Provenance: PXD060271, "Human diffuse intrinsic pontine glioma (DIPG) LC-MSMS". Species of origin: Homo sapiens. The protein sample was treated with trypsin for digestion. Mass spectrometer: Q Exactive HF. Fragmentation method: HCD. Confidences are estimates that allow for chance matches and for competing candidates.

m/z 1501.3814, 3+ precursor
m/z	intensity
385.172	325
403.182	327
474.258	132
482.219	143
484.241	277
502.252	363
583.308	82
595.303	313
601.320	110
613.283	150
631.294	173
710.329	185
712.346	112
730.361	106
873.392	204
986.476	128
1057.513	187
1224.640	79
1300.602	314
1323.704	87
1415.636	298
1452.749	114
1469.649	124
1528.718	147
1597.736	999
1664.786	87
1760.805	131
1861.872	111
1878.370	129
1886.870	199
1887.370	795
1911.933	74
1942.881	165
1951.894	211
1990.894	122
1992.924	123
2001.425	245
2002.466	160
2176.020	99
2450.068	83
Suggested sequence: VSDTVVEPYNATLSVHQLVENTDETYS(-h2o)IDNEALYDIC(cam)FR
How sure: 40%
Competing matches: none found
Interpreted peaks:
y3 +C(cam)FR 482.219
y4 +I 595.303
y5 +D 710.329
y6 +Y 873.392
y7 +L 986.476
y8 +A 1057.513
y10 +NE 1300.602
y11 +D 1415.636
y12 +I 1528.718
y13 +S(-h2o) 1597.736
y14 +Y 1760.805
y16 +ET 1990.894
y20 2450.068
y32(2+) 1886.870
b4 403.182
b5 +V 502.252
b6 +V 601.320
b7 +E 730.361
y32-17(2+) 1878.370
y33-17(2+) 1942.881
b4-18 385.172
b5-18 484.241
b6-18 583.308
b7-18 712.346
a5 474.258
y32(2+) 13C 1887.370